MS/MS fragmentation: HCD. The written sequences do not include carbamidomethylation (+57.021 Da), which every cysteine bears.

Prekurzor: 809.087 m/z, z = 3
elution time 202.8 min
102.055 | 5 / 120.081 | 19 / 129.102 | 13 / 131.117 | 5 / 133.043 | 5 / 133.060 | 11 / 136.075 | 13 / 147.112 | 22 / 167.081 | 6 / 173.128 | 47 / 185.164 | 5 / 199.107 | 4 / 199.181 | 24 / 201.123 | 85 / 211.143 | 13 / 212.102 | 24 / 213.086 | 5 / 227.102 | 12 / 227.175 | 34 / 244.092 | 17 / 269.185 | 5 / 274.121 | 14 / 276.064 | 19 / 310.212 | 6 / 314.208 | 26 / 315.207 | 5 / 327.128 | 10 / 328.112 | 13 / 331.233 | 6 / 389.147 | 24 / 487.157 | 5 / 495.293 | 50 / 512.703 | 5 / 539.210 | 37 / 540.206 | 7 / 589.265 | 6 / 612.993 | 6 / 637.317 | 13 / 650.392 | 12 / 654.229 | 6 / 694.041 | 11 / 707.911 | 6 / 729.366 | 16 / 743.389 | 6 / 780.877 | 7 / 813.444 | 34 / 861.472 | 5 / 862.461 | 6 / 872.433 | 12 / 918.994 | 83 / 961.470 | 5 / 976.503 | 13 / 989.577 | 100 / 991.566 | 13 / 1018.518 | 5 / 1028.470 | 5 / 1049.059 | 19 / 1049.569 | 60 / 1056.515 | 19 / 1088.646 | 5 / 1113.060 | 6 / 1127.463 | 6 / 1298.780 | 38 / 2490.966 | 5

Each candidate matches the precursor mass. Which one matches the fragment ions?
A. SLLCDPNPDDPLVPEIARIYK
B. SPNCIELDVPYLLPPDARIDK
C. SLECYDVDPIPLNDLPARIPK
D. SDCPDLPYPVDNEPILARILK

Select A (SLLCDPNPDDPLVPEIARIYK). A count of matched b and y ions gives 15 for A, 2 for B, 3 for C and 1 for D.

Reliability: almost certain
Identified fragments:
989.58  y8
201.12  b2
918.99  y16^2
495.29  y8^2
173.13  a2
1298.78  y11
539.21  int PNPDD
227.18  int LL
813.44  y14^2
314.21  b3
389.15  int LCD
199.18  int LL-CO
212.10  int PN
147.11  y1
276.06  int CD
1056.52  y18^2
274.12  int LC
129.10  y1-H2O
136.08  Y immonium
637.32  int PDDPLV
976.50  y17^2
328.11  int PDD
211.14  int PL
650.39  y5
227.10  int PE
327.13  int DPN
589.27  b5
310.21  int PLV
1127.46  b10
1113.06  y19^2
861.47  y15-H2O^2
133.04  C(cam) immonium
1088.65  y9
213.09  int DP
102.06  E immonium
487.16  int CDPN
199.11  int PE-CO